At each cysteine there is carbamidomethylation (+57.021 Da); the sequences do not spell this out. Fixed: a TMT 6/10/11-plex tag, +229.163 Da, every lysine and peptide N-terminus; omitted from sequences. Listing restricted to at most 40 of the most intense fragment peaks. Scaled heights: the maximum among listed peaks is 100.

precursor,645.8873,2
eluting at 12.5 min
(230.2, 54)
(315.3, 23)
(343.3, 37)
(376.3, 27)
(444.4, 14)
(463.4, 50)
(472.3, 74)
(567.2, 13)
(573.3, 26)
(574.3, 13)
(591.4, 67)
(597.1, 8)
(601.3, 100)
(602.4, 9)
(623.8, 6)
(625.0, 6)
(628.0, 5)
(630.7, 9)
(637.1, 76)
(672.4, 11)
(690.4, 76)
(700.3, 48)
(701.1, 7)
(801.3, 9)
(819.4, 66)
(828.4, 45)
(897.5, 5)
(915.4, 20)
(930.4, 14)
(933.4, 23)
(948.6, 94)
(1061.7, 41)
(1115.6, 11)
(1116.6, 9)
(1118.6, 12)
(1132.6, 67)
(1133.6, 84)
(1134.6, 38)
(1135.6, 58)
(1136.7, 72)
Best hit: LEEVQSK
Confidence: 99%
Other possibilities: none in contention
Modifications: only the fixed ones
Precursor error: +0.3 ppm
Intensity explained: 62%
Backbone bonds with an ion: 6 of 6
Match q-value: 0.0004
Source protein: N-acetylgalactosamine kinase (Galk2, Q68FH4)
Residues: 268-274
Marked peaks:
(230.2, 54) unassigned
(315.3, 23) a1
(343.3, 37) b1
(376.3, 27) y1
(444.4, 14) a2
(463.4, 50) y2
(472.3, 74) b2
(567.2, 13) unassigned
(573.3, 26) a3 or y3-18
(574.3, 13) unassigned
(591.4, 67) y3
(597.1, 8) unassigned
(601.3, 100) b3
(602.4, 9) b3 M+1
(623.8, 6) unassigned
(625.0, 6) unassigned
(628.0, 5) unassigned
(630.7, 9) unassigned
(637.1, 76) precursor-18(2+)
(672.4, 11) y4-18 or a4
(690.4, 76) y4
(700.3, 48) b4
(701.1, 7) b4 M+1
(801.3, 9) unassigned
(819.4, 66) y5
(828.4, 45) b5
(897.5, 5) b6-18
(915.4, 20) b6
(930.4, 14) y6-18
(933.4, 23) unassigned
(948.6, 94) y6
(1061.7, 41) unassigned
(1115.6, 11) unassigned
(1116.6, 9) unassigned
(1118.6, 12) unassigned
(1132.6, 67) unassigned
(1133.6, 84) unassigned
(1134.6, 38) unassigned
(1135.6, 58) unassigned
(1136.7, 72) unassigned

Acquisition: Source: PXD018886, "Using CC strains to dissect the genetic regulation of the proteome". The sample derives from Mus musculus. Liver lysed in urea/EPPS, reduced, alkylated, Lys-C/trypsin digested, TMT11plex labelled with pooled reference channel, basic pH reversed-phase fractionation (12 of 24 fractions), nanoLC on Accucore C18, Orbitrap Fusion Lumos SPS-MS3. Conditions of this sample: material: liver; strain: Collaborative Cross inbred strains (mixed); mixed: 10 Collaborative Cross mice of both sexes plus pooled reference channel. The protease used was trypsin. The fragmentation method was CID, and the measurements were made on Orbitrap Fusion Lumos. Fragment m/z values are accurate only to about 0.5.